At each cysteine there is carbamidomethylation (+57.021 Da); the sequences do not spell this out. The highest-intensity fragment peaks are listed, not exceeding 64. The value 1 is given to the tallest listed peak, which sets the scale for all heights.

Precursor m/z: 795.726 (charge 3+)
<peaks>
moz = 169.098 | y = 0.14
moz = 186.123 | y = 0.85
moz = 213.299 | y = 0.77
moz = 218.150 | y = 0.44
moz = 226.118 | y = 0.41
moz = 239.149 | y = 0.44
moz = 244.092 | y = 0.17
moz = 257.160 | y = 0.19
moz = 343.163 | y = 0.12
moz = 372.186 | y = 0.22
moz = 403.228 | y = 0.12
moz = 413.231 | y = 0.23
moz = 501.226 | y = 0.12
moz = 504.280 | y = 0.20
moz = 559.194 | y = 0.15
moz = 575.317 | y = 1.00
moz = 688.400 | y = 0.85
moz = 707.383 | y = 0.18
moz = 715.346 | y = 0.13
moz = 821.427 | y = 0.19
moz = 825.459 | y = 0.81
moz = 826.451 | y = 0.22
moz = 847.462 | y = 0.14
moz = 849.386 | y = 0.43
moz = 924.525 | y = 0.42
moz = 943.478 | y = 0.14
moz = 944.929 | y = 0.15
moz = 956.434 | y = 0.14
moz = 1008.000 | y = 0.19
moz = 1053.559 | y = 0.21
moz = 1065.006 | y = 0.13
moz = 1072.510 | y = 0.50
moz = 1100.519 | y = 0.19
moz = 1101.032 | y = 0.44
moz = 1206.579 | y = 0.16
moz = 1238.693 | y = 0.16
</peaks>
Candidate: GKADENETQSSGKEVHIATNAAK
Confidence in the match: almost certain
Competing matches: none in contention
Molecular formula: C97H161N31O39 | Monoisotopic mass: 2384.1568 Da | Intensity explained: 66% | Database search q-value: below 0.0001 | Protein's organism: Dreissena polymorpha | Measured neutral mass: 2384.156 Da | Order not fixed by the main ion series: G1-K2, N6-E7, T8-S11, G12-K13, N20-A21, A22-K23
Peak labels: b2-NH3 at 169.098 | b2 at 186.123 | y2 at 218.150 | b3-H2O at 239.149 | internal EN at 244.092 | b3 at 257.160 | b4 at 372.186 | y4 at 403.228 | y8 2+ at 413.231 | b5 at 501.226 | y5 at 504.280 | y6 at 575.317 | y7 at 688.400 | y16 2+ at 821.427 | y8 at 825.459 | b16 2+ at 849.386 | y9 at 924.525 | y10 at 1053.559 | y20 2+ at 1065.006 | y21 2+ at 1100.519 | y12 at 1238.693

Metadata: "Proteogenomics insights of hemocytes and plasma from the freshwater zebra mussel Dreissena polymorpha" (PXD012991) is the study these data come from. Origin (species): Dreissena polymorpha. Peptides were produced with trypsin as the protease. Data acquired on Q Exactive.